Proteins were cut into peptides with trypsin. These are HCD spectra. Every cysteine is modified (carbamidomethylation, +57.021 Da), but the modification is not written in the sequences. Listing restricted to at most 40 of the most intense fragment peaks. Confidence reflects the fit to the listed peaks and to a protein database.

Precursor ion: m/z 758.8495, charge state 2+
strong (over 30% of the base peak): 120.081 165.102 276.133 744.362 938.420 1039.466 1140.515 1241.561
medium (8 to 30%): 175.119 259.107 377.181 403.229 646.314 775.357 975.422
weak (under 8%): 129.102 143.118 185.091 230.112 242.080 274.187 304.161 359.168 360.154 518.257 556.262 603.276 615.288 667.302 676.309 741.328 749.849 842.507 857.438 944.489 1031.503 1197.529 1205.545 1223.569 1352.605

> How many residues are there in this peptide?
12 amino acid residues.

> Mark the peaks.
1241.561: y10 | 120.081: imm F | 276.133: b2 | 1140.515: y9 | 1039.466: y8 | 938.420: y7 | 775.357: y6 | 259.107: b2-NH3 | 646.314: y5 | 175.119: y1 | 403.229: y3 | 377.181: b3 | 676.309: y11-H2O++ | 1352.605: y11-NH3 | 518.257: y4 | 749.849: precursor-H2O++ | 359.168: b3-H2O | 304.161: y2 | 360.154: b3-NH3 | 230.112: int. QT

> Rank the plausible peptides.
FQTTTYEQDVER, 99%

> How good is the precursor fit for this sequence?
The computed m/z is 758.8494; the error is therefore +0.2 ppm.

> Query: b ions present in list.
b2 and b3.

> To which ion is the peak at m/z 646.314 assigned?
Peak at m/z 646.314, assigned y5: the last 5 residues (QDVER), charge 1+.

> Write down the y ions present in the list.
y1, y2, y3, y4, y5, y6, y7, y8, y9 and y10.